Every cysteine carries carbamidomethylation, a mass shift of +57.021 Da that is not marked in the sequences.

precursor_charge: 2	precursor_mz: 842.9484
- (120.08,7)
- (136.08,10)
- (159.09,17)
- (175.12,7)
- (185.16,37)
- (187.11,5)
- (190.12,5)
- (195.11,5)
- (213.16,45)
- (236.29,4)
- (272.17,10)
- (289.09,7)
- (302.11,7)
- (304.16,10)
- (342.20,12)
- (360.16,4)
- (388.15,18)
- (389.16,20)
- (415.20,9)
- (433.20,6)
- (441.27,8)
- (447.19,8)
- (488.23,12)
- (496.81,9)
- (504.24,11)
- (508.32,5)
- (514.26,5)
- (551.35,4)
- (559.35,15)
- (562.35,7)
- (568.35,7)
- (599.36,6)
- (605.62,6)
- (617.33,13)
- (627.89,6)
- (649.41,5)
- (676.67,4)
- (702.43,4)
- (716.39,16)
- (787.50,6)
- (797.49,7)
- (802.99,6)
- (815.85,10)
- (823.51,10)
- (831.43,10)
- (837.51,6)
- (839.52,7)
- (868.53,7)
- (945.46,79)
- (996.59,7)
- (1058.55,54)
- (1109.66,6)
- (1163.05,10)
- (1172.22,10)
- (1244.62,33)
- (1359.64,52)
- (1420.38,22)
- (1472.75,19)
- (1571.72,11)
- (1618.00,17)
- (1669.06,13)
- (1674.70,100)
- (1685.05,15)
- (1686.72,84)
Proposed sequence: VLLDWINDVLAEER
Conf.: secure, 99%
Precursor mass error: -0.6 ppm; Bond coverage: 12 of 13; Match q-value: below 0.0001
Annotated peaks: y1 at 175.12; y2 at 304.16; y3 at 433.20; y4 at 504.24; y5 at 617.33; y6 at 716.39; y7 at 831.43; y8 at 945.46; y9 at 1058.55; y10 at 1244.62; y11 at 1359.64; y12 at 1472.75; b2 at 213.16; b4 at 441.27; y3-H2O at 415.20; a2 at 185.16; int DW at 302.11; int LLD at 342.20; imm. W at 159.09

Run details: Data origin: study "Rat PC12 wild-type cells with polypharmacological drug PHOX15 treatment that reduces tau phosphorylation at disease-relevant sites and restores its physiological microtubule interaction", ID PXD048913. Sample source (organism): Rattus norvegicus. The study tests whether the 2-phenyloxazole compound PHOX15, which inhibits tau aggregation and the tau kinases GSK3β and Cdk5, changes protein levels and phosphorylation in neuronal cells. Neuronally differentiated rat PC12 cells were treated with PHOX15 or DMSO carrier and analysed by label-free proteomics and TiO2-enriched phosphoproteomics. The peptides result from digestion with trypsin. MS used: Q Exactive.